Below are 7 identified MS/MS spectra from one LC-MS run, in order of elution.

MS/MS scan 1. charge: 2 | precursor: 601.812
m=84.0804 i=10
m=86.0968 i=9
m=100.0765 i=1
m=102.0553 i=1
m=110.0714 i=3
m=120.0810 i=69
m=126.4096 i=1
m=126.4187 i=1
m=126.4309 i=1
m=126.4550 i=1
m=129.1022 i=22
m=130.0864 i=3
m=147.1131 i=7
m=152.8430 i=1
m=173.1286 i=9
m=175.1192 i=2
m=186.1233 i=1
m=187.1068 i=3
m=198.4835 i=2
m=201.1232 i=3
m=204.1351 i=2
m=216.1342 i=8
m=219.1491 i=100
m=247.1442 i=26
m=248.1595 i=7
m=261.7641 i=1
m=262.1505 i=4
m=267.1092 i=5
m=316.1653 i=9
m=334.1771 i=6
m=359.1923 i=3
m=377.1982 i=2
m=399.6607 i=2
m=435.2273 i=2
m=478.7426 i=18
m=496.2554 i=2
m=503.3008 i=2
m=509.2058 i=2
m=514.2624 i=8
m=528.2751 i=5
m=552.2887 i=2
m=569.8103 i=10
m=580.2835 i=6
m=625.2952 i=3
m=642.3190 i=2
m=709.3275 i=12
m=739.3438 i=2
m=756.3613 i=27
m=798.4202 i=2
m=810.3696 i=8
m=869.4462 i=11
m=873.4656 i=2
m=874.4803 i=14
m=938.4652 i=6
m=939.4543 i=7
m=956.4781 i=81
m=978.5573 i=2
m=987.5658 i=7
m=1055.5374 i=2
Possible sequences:
- FVSLNQHETK, 0.99
Matched intensity: 83% | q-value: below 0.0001
Matched peaks:
y1	147.11
y2	248.16
y3	377.20
y4	514.26
y5	642.32
y6	756.36
y7	869.45
y7^2	435.23
y8	956.48
y8^2	478.74
y9	1055.54
y9^2	528.28
b2	247.14
b3	334.18
y1-H2O	129.10
y1-NH3	130.09
y3-H2O	359.19
y4-H2O	496.26
y5-NH3	625.30
y6-NH3	739.34
y8-H2O	938.47
y8-NH3	939.45
b3-H2O	316.17
a2	219.15
internal SL-CO	173.13
internal VS	187.11
internal SL	201.12
internal HE	267.11
internal NQHE	509.21
immonium K-NH3	84.08
immonium L/I	86.10
immonium E	102.06
immonium H	110.07
immonium F	120.08

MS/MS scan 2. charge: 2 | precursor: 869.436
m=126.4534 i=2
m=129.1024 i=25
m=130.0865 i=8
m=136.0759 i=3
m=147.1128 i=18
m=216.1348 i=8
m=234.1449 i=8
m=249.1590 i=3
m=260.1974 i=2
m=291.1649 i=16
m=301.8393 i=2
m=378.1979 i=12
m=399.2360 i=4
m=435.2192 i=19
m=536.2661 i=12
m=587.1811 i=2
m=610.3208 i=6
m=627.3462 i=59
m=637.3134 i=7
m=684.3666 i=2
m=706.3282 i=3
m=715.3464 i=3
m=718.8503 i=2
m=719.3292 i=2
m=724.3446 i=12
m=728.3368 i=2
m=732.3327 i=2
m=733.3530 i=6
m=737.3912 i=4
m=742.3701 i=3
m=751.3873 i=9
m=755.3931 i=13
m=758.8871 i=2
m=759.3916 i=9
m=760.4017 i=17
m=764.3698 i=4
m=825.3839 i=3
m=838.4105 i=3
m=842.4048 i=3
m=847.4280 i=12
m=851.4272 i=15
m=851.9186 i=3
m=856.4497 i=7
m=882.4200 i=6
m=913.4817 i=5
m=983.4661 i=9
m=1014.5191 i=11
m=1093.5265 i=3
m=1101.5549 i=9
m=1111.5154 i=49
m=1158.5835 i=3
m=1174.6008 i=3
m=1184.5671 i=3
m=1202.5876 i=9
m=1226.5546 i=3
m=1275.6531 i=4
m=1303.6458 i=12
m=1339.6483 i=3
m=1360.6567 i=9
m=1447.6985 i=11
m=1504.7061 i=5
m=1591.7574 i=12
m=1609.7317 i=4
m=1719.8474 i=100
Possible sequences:
- RLEIDGATGTSTTGSGSK, 0.99
Matched intensity: 66% | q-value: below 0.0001
Matched peaks:
y1	147.11
y2	234.14
y3	291.16
y4	378.20
y5	435.22
y6	536.27
y7	637.31
y8	724.34
y9	825.38
y10	882.42
y11	983.47
y13	1111.52
y14	1226.55
y15	1339.65
b3	399.24
b5	627.35
b6	684.37
b7	755.39
b8	856.45
b9	913.48
b10	1014.52
b11	1101.55
b12	1202.59
b13	1303.65
b14	1360.66
b15	1447.70
b16	1504.71
b17	1591.76
y1-H2O	129.10
y1-NH3	130.09
y2-H2O	216.13
y8-H2O	706.33
y13-H2O	1093.53
b5-NH3	610.32
b7-H2O	737.39
b12-H2O	1184.57
b15-H2O^2	715.35
a12	1174.60
a13	1275.65

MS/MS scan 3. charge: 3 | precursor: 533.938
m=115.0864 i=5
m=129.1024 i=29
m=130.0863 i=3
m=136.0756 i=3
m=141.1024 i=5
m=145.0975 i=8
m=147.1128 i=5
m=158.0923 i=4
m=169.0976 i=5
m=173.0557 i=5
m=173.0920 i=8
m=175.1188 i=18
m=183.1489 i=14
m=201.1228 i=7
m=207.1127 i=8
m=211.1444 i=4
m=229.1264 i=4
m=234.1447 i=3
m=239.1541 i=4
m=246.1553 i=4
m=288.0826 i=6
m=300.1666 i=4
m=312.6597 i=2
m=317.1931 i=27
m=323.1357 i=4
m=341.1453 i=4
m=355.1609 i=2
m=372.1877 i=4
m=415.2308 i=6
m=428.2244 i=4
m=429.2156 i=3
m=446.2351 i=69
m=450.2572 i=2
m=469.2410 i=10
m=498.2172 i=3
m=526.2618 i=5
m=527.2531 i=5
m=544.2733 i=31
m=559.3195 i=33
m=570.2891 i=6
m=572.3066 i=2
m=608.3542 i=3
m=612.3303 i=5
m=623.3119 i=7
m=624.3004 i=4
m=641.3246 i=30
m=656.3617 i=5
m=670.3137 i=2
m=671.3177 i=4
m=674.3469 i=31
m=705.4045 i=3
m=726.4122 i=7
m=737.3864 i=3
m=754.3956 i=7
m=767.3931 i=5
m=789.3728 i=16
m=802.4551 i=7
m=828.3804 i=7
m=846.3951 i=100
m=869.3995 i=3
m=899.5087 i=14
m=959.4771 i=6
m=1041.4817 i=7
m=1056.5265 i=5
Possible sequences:
- ATKNEPIGDDIEAAR, 0.99
Matched intensity: 75% | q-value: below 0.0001
Matched peaks:
y1	175.12
y2	246.16
y3	317.19
y4	446.24
y5	559.32
y6	674.35
y7	789.37
y8	846.40
y9	959.48
y10	1056.53
b2	173.09
b4	415.23
b5	544.27
b6	641.32
b10	1041.48
y1-NH3	158.09
y2-NH3	229.13
y3-NH3	300.17
y4-H2O	428.22
y8-H2O	828.38
b5-H2O	526.26
b6-H2O	623.31
b6-NH3	624.30
b7-NH3	737.39
a2	145.10
internal GD	173.06
internal PI-CO	183.15
internal PI	211.14
internal GDD	288.08
internal NEP-H2O	323.14
internal NEP	341.15
internal KNE	372.19
internal KNEP	469.24
internal PIGDD	498.22
Probably mixed in: APPPPPAAPPR/2 at m/z 534.30, with b2 169.10, y6 608.35, y7 705.40, y8 802.46, y9 899.51

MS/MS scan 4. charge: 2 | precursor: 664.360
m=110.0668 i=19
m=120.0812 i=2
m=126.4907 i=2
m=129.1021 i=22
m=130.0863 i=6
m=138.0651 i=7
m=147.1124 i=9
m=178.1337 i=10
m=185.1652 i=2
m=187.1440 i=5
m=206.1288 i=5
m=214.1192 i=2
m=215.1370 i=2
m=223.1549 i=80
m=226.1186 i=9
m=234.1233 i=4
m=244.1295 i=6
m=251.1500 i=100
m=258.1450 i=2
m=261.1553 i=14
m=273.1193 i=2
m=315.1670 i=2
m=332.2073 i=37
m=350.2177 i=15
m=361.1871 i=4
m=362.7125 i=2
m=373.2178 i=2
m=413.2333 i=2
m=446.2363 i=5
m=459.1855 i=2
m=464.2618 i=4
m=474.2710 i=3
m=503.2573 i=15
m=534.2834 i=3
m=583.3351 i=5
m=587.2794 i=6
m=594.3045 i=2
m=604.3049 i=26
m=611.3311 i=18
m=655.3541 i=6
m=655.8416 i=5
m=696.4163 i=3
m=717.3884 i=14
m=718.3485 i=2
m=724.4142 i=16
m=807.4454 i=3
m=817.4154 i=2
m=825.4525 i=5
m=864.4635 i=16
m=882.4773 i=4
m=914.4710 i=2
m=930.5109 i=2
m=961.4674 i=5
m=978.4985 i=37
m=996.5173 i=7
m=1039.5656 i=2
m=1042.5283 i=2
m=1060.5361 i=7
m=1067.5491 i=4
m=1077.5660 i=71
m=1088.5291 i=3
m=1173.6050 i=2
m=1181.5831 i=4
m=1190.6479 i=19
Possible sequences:
- HLVNFITGNANK, 0.99
Matched intensity: 89% | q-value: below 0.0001
Matched peaks:
y1	147.11
y2	261.16
y4	446.24
y5	503.26
y6	604.30
y7	717.39
y8	864.46
y9	978.50
y10	1077.57
y11	1190.65
b2	251.15
b3	350.22
b4	464.26
b5	611.33
b6	724.41
b6^2	362.71
b7	825.45
b7^2	413.23
b8	882.48
b9	996.52
b10	1067.55
b10^2	534.28
y1-H2O	129.10
y1-NH3	130.09
y2-NH3	244.13
y3-NH3	315.17
y6-NH3	587.28
y9-NH3	961.47
y10-NH3	1060.54
b3-H2O	332.21
b5-NH3	594.30
b7-H2O	807.45
a2	223.15
a5	583.34
a6	696.42
a10	1039.57
parent-H2O^2	655.35
parent-NH3^2	655.84
internal IT-CO	187.14
internal VN	214.12
internal IT	215.14
internal TGN	273.12
internal VNF	361.19
internal LVNF	474.27
immonium F	120.08

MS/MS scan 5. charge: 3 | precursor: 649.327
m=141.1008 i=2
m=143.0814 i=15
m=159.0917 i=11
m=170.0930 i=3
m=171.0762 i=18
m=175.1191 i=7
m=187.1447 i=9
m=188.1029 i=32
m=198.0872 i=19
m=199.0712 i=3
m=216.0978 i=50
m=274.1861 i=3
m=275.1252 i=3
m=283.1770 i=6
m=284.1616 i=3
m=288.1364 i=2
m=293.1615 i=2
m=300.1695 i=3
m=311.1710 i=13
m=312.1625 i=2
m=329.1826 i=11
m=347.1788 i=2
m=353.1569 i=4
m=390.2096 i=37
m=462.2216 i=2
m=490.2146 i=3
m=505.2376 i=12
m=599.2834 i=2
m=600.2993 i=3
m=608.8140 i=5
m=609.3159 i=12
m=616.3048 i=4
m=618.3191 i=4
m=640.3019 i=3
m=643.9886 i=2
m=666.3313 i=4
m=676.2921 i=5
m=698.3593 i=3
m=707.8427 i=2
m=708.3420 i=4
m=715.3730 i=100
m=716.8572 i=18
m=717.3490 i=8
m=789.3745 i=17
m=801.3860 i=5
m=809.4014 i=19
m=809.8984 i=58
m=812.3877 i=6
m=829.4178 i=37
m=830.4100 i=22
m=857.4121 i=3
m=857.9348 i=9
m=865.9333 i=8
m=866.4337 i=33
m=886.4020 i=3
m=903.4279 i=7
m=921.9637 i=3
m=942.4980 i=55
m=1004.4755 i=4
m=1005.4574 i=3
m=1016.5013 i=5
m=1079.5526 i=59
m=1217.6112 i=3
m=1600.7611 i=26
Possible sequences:
- NTLWTNHHLNPLDNTR, 0.99
Matched intensity: 64% | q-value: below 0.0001
Matched peaks:
y1	175.12
y3	390.21
y4	505.24
y5	618.32
y6	715.37
y7	829.42
y8	942.50
y9	1079.55
y10^2	608.81
y13^2	809.40
y14^2	865.93
b2	216.10
b3	329.18
b5	616.30
b8	1004.48
y7-NH3	812.39
y12-NH3^2	707.84
y13-NH3	1600.76
b2-H2O	198.09
b2-NH3	199.07
b3-H2O	311.17
b5-NH3	599.28
a2	188.10
internal HH	275.13
internal WT	288.14
internal LW	300.17
internal TNH	353.16
internal TNHH	490.21
immonium W	159.09

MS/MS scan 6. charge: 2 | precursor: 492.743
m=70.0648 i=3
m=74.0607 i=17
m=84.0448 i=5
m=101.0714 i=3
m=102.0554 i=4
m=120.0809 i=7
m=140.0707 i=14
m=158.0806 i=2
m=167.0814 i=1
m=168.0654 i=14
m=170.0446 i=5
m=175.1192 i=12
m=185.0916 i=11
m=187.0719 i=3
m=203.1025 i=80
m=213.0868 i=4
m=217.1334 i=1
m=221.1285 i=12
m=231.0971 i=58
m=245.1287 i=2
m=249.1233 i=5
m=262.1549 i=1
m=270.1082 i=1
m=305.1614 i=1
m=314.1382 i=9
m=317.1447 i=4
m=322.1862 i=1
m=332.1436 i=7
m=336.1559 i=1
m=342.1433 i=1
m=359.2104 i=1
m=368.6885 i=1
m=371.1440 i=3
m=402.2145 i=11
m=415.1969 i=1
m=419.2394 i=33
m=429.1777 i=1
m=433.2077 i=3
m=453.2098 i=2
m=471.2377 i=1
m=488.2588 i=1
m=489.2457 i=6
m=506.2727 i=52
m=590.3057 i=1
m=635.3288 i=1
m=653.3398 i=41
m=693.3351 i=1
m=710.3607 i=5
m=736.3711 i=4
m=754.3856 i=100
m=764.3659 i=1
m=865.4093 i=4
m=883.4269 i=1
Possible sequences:
- TETFSPFR, 0.99
Matched intensity: 88% | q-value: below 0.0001
Matched peaks:
y1	175.12
y2	322.19
y3	419.24
y4	506.27
y5	653.34
y6	754.39
y7	883.43
b2	231.10
b3	332.14
y2-NH3	305.16
y3-NH3	402.21
y4-H2O	488.26
y4-NH3	489.25
y4-NH3^2	245.13
y5-H2O	635.33
y6-H2O	736.37
y6-H2O^2	368.69
y7-H2O	865.41
y7-H2O^2	433.21
b2-H2O	213.09
b3-H2O	314.14
a1	74.06
a2	203.10
internal SP-H2O	167.08
internal SP	185.09
internal TF-CO	221.13
internal TF	249.12
internal TFS	336.16
immonium P	70.06
immonium E-H2O	84.04
immonium E	102.06
immonium F	120.08

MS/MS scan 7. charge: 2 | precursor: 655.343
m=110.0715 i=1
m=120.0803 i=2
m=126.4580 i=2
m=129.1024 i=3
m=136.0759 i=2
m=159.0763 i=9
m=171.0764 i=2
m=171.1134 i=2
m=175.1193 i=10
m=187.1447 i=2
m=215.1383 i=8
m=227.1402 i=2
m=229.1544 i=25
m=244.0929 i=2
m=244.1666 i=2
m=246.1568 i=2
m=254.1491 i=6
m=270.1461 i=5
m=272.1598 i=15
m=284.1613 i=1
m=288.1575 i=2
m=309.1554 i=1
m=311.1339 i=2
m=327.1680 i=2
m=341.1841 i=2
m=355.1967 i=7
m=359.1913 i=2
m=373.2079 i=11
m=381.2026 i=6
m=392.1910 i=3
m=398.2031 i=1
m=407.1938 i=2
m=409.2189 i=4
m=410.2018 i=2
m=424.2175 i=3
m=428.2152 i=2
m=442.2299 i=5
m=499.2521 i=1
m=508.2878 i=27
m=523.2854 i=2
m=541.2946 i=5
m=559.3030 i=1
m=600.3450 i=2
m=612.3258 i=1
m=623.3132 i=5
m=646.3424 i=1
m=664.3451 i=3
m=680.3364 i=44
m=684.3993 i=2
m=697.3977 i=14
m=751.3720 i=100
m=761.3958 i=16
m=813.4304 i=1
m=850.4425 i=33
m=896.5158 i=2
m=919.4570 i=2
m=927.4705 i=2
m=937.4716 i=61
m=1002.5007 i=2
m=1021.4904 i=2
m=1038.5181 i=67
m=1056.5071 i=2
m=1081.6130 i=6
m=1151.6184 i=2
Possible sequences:
- TGITSVAGDVYAR, 0.99
Matched intensity: 79% | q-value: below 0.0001
Matched peaks:
y1	175.12
y2	246.16
y3	409.22
y4	508.29
y5	623.31
y6	680.34
y7	751.37
y8	850.44
y9	937.47
y10	1038.52
y11	1151.62
b2	159.08
b3	272.16
b4	373.21
b6	559.30
y3-NH3	392.19
y9-H2O	919.46
y10-NH3	1021.49
b3-H2O	254.15
b4-H2O	355.20
b5-H2O	442.23
b6-H2O	541.29
a3	244.17
parent-H2O^2	646.34
internal GI	171.11
internal IT-CO	187.14
internal IT	215.14
internal AGD	244.09
internal TSV-H2O	270.15
internal TSV	288.16
internal GITS	359.19
immonium Y	136.08

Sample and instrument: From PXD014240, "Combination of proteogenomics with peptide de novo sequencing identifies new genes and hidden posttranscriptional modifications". Sampled organism(s): Sordaria macrospora. Proteolysis was carried out with trypsin.